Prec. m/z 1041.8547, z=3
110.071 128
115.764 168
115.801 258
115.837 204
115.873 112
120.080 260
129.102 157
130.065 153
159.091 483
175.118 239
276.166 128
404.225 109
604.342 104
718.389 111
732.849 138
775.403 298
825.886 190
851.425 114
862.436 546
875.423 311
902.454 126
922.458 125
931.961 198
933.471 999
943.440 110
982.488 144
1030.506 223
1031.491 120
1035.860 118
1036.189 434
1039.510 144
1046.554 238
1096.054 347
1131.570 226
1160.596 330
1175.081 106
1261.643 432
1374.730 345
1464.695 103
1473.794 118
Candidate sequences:
1) RKENC(+57.02)TLQFESAWVLTNIASGNSLQTR	very high
Modified residues: carbamidomethylation on C5; Formula: C133H215N41O44S; Calculated monoisotopic mass: 3122.5567 Da; Precursor mass error: -4.6 ppm; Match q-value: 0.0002; Protein's organism: Homo sapiens; Stretches of unproven order: R1-L7, F9-A12, S23-L24
Matched peaks: y9 = 933.471, y8 = 862.436, W immonium = 159.091, precursor-NH3 3+ = 1036.189, y12 = 1261.643, b18 2+ = 1096.054, y13 = 1374.730, y11 = 1160.596, b14 2+ = 875.423, y7 = 775.403, F immonium = 120.080, y1 = 175.118, y10 = 1046.554, b19 2+ = 1131.570, b8 = 1030.506, b15 2+ = 931.961, b13 2+ = 825.886, b16 2+ = 982.488, b17 2+ = 1039.510, b12 2+ = 732.849, y2 = 276.166, b7 = 902.454, precursor-H2O 3+ = 1035.860, y14 = 1473.794, y6 = 718.389, y3 = 404.225, b20 2+ = 1175.081, y5 = 604.342, b12 = 1464.695

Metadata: Organism of origin: Homo sapiens. The sample: strain: Expi293F; material: purified recombinant PBAF complex bound to acetylated nucleosome; treatment: DSS cross-linking with ADP-BeF3. The digestion used trypsin. Instrument: Q Exactive (fragmentation by HCD).